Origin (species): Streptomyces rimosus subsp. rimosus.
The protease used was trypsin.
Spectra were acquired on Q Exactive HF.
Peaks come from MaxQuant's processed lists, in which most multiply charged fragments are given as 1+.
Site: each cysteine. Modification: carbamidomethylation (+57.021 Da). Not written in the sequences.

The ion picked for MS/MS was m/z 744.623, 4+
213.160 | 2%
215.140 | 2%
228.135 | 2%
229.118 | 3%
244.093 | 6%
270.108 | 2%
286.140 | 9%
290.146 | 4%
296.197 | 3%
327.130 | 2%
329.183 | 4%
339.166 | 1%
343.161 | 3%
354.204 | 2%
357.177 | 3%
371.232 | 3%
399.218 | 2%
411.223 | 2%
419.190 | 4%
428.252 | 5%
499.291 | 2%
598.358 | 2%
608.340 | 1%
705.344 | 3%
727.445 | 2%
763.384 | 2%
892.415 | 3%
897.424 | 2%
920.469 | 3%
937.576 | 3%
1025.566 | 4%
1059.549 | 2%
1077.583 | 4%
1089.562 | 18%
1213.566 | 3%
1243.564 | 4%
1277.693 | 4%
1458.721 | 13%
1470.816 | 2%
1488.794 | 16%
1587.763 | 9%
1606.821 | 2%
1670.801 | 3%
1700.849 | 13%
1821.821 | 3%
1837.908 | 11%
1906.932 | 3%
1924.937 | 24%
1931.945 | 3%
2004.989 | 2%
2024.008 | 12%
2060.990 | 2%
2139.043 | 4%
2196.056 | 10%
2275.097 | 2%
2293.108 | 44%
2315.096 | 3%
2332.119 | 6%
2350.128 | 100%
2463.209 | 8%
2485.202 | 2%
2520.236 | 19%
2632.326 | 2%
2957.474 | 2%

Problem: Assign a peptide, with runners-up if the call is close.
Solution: VGEGLGIGPGDVSHLEPLRDQTLTDEDR [0.99]

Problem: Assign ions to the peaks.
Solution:
215.14	internal TL
228.14	internal GLG
244.09	internal DQ
270.11	internal PGD
286.14	b3
290.15	y2
327.13	internal GPGD
343.16	b4
357.18	internal GEGL
419.19	y3
608.34	b7-H2O
1458.72	y12
1587.76	y13
1700.85	y14
1837.91	y15
1906.93	y16-H2O
1924.94	y16
2024.01	y17
2139.04	y18
2196.06	y19
2275.10	y20-H2O
2293.11	y20
2332.12	y21-H2O
2350.13	y21
2463.21	y22
2520.24	y23

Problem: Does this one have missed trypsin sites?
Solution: 1: after R19.

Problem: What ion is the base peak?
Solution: m/z 2350.128 represents y21, namely the last 21 residues (GPGDVSHLEPLRDQTLTDEDR), charge 1+.